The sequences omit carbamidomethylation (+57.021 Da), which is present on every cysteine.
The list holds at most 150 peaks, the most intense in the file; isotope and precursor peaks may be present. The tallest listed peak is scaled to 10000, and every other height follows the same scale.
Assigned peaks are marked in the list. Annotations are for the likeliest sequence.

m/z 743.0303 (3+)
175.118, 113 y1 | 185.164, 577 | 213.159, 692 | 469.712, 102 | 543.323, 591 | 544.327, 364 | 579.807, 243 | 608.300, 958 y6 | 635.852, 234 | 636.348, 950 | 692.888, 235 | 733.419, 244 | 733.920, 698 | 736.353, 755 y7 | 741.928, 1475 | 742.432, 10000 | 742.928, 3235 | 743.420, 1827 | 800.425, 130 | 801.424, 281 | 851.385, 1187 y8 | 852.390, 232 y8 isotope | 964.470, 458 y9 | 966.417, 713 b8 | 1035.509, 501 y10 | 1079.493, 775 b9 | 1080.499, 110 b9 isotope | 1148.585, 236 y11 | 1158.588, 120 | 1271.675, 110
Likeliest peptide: TDTQDKNYIIALDQGTTSSR (0.90)
Chemical formula: C92H151N27O37 | Theoretical neutral mass: 2226.0764 Da | Precursor mass error: -3.3 ppm | Matched intensity: 21% | Backbone bonds with an ion: 8 of 19 | Protein: Glycerol kinase (glpK, Q88NX8) | Location: 2-21 | Organism: Pseudomonas putida | Order not fixed by the main ion series: T1-Y8, G15-S19

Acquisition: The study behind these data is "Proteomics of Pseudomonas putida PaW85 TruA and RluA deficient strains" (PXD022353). The specimen is from Pseudomonas putida KT2440. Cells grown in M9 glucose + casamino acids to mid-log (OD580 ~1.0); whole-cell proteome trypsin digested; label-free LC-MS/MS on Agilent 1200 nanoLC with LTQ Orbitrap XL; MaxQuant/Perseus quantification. The sample: strain: PaW85 (KT2440 isogenic); material: whole cells; genotype: wild type; medium: M9 glucose + casamino acids; time: mid-log phase. Digestion was done with trypsin. The measurements were made on LTQ Orbitrap XL.